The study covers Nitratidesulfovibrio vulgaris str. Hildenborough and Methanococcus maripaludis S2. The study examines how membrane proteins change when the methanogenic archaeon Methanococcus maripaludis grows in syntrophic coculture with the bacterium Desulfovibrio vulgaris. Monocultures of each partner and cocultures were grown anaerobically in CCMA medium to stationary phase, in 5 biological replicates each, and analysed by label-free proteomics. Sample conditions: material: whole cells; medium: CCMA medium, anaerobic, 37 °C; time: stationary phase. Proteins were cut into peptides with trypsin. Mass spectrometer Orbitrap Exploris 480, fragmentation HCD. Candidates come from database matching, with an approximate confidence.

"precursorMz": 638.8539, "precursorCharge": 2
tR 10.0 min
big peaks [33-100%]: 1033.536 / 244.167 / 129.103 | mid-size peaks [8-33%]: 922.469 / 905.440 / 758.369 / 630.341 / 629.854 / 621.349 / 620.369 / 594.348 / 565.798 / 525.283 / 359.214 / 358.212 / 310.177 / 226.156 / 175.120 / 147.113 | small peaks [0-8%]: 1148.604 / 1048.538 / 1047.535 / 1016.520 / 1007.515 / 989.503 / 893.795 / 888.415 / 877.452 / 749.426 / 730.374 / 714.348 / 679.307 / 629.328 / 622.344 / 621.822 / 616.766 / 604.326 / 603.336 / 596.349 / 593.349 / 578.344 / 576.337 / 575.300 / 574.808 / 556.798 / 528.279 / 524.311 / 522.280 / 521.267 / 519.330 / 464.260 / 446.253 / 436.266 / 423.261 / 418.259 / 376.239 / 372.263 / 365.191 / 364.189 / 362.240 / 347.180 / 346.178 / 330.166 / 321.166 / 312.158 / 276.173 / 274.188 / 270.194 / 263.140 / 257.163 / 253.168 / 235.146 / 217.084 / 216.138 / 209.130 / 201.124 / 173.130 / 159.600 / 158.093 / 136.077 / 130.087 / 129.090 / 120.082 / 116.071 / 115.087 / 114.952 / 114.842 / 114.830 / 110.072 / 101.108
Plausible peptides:
* LREETEFKPK, 99%
Mods: none
Formula: C57H93N15O18
Mass error: +8.6 ppm
Matched intensity: 55%
Species: Nitratidesulfovibrio vulgaris
Precursor neutral mass: 1275.693 Da
Order taken from the database: L1-R2
Assigned peaks: 147.113 -> y1, 244.167 -> y2, 372.263 -> y3, 519.330 -> y4, 749.426 -> y6, 1007.515 -> y8, 270.194 -> b2, 528.279 -> b4, 629.328 -> b5, 758.369 -> b6, 905.440 -> b7, 1033.536 -> b8, 565.798 -> b9++, 129.103 -> y1-H2O, 130.087 -> y1-NH3, 226.156 -> y2-H2O, 989.503 -> y8-H2O, 253.168 -> b2-NH3, 888.415 -> b7-NH3, 556.798 -> b9-H2O++, 730.374 -> a6, 630.341 -> p-NH3++, 276.173 -> int(FK), 101.108 -> Imm-K, 120.082 -> Imm-F